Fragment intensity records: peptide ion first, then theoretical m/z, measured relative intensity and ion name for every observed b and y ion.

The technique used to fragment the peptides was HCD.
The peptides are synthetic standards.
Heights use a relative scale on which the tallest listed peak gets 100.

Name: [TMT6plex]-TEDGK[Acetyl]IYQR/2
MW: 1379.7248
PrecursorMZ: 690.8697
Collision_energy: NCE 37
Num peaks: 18
175.119 84 y1
303.178 13 y2
331.218 24 b1
401.711 12 b5²⁺
458.253 3 b6²⁺
460.260 19 b2
466.241 15 y3
575.287 72 b3
579.325 7 y4
632.309 8 b4
749.430 3 y5
802.414 69 b5
806.452 100 y6
915.498 40 b6
921.479 15 y7
1050.521 16 y8
1078.562 12 b7
1206.620 11 b8

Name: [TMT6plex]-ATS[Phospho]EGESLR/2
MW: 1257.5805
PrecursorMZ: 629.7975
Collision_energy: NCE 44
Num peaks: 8
175.119 100 y1
288.203 13 y2
301.207 33 b1
375.235 34 y3
402.255 15 b2
504.278 3 y4
561.299 31 y5
690.342 8 y6

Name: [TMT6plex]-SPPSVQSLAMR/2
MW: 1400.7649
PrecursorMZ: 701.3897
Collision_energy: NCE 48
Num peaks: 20
175.119 100 y1
306.159 16 y2
317.202 89 b1
377.197 15 y3
414.255 6 b2
446.239 1 y8²⁺
490.281 14 y4
494.766 1 y9²⁺
511.308 1 b3
543.292 3 y10²⁺
577.313 19 y5
598.340 60 b4
697.408 26 b5
705.371 14 y6
804.440 11 y7
825.467 7 b6
891.472 21 y8
912.499 7 b7
988.524 23 y9
1085.577 21 y10

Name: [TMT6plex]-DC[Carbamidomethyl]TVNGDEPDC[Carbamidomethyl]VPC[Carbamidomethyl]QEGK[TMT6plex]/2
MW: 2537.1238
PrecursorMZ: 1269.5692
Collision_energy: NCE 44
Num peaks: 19
345.197 100 b1
376.276 26 y1
433.297 76 y2
505.228 79 b2
562.340 25 y3
606.275 95 b3
661.308 9 y9²⁺
690.398 17 y4
705.344 41 b4
819.387 39 b5
850.429 15 y5
876.408 14 b6
947.482 99 y6
991.435 88 b7
1046.550 6 y7
1120.478 29 b8
1206.581 4 y8
1332.557 15 b10
1418.661 3 y10

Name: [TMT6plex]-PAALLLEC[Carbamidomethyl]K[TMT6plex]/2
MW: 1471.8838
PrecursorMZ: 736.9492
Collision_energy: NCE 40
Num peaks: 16
327.223 4 b1
376.276 35 y1
398.260 65 b2
469.297 100 b3
536.306 54 y2
582.381 100 b4
665.349 42 y3
695.465 73 b5
778.433 43 y4
808.549 32 b6
891.517 39 y5
937.592 22 b7
1004.601 20 y6
1075.638 17 y7
1097.623 4 b8
1146.675 8 y8

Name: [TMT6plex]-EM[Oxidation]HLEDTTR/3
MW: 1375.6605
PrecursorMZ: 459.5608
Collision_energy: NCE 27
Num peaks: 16
175.119 10 y1
276.167 18 y2
322.157 73 b3²⁺
359.213 14 b1
367.688 13 y6²⁺
377.214 22 y3
378.699 26 b4²⁺
436.217 9 y7²⁺
443.221 18 b5²⁺
492.241 36 y4
500.734 12 b6²⁺
506.248 14 b2
509.735 11 y8²⁺
621.284 100 y5
643.307 41 b3
734.368 38 y6

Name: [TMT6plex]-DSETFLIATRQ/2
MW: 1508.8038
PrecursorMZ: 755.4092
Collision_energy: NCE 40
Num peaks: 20
147.076 12 y1
303.178 10 y2
345.197 47 b1
404.225 20 y3
432.229 15 b2
475.262 14 y4
561.272 31 b3
588.346 9 y5
662.319 53 b4
682.375 16 b10²⁺
701.430 7 y6
809.388 100 b5
848.499 8 y7
922.472 74 b6
949.547 18 y8
1035.556 18 b7
1078.589 5 y9
1106.593 8 b8
1165.621 32 y10
1207.641 4 b9

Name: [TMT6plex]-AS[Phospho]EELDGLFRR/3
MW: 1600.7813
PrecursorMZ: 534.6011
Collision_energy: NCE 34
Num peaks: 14
175.119 11 y1
239.648 1 y3²⁺
301.207 3 b1
324.701 100 y5²⁺
382.214 3 y6²⁺
438.756 13 y7²⁺
468.206 1 b2
478.288 3 y3
503.277 8 y8²⁺
567.799 5 y9²⁺
597.248 1 b3
648.394 3 y5
726.291 6 b4
954.402 4 b6